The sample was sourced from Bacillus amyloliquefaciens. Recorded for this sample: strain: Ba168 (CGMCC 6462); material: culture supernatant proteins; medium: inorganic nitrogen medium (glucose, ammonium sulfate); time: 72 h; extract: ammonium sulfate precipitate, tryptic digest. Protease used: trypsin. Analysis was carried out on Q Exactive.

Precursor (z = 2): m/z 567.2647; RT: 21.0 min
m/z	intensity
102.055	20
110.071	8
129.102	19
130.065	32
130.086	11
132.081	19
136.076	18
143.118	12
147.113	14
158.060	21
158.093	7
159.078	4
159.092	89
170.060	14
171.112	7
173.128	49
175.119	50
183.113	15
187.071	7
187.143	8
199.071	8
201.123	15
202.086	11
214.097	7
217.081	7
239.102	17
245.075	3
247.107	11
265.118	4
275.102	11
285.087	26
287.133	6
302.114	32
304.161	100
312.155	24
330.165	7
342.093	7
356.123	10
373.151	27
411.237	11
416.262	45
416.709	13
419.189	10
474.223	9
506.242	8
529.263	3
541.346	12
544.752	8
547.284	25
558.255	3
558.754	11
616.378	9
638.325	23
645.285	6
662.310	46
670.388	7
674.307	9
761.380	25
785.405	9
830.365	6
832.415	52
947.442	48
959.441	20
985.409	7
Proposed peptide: WDAVDKDER (confidence 0.99)
Modifications: none; Elemental formula: C48H72N14O18; Calculated monoisotopic mass: 1132.5149 Da; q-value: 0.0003; Taxon: Bacillus amyloliquefaciens; Order taken from the database: none
Fragment assignments:
102.055	20	imm E
110.071	8	none
129.102	19	none
130.065	32	none
130.086	11	none
132.081	19	none
136.076	18	none
143.118	12	int(AV-CO)
147.113	14	none
158.060	21	none
158.093	7	y1-NH3
159.078	4	int(DA-CO)
159.092	89	imm W
170.060	14	none
171.112	7	int(AV)
173.128	49	none
175.119	50	y1
183.113	15	none
187.071	7	int(DA)
187.143	8	none
199.071	8	none
201.123	15	none
202.086	11	none
214.097	7	none
217.081	7	int(DE-CO)
239.102	17	none
245.075	3	int(DE)
247.107	11	none
265.118	4	none
275.102	11	none
285.087	26	none
287.133	6	y2-NH3
302.114	32	b2
304.161	100	y2
312.155	24	none
330.165	7	none
342.093	7	none
356.123	10	none
373.151	27	b3
411.237	11	none
416.262	45	none
416.709	13	y7(2+)
419.189	10	y3
474.223	9	y8(2+)
506.242	8	none
529.263	3	none
541.346	12	none
544.752	8	none
547.284	25	y4
558.255	3	precursor-H2O(2+)
558.754	11	precursor-NH3(2+)
616.378	9	none
638.325	23	none
645.285	6	y5-NH3
662.310	46	y5
670.388	7	none
674.307	9	none
761.380	25	y6
785.405	9	none
830.365	6	b7
832.415	52	y7
947.442	48	y8
959.441	20	none
985.409	7	none